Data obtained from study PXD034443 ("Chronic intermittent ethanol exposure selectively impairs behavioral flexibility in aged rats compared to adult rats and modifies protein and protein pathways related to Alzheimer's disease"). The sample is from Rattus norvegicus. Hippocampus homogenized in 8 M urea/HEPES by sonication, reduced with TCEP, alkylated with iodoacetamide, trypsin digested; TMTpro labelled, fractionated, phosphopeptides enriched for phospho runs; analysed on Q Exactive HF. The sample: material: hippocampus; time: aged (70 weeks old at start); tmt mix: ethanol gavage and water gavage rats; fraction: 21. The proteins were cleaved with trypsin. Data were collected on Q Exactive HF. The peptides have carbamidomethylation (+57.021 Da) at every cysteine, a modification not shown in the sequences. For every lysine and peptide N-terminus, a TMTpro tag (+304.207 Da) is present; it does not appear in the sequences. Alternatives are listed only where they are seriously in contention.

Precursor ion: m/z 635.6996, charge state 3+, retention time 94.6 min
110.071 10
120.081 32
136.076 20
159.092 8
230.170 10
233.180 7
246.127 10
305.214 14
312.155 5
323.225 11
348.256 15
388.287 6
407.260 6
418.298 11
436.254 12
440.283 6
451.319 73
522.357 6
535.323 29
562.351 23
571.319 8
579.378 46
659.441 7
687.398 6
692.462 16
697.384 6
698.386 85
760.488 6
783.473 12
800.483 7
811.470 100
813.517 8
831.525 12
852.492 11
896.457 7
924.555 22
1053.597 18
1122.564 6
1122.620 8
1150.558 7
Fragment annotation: 451.319 is y1; 579.378 is y2; 692.462 is y3; 852.492 is y4; 436.254 is b1; 535.323 is b2; 698.386 is b3; 811.470 is b4; 924.555 is b5; 1053.597 is b6; 562.351 is y2-NH3; 783.473 is a4; 136.076 is Y immonium; 305.214 is whole tag
Candidate peptides: {"MVYLLECLQK": "99%"}
Modifications: only the fixed ones; Chemical formula: C74[13C]14H147N15[15N]4O22S2; Calculated mass: 1904.0761 Da; Explained intensity: 68%; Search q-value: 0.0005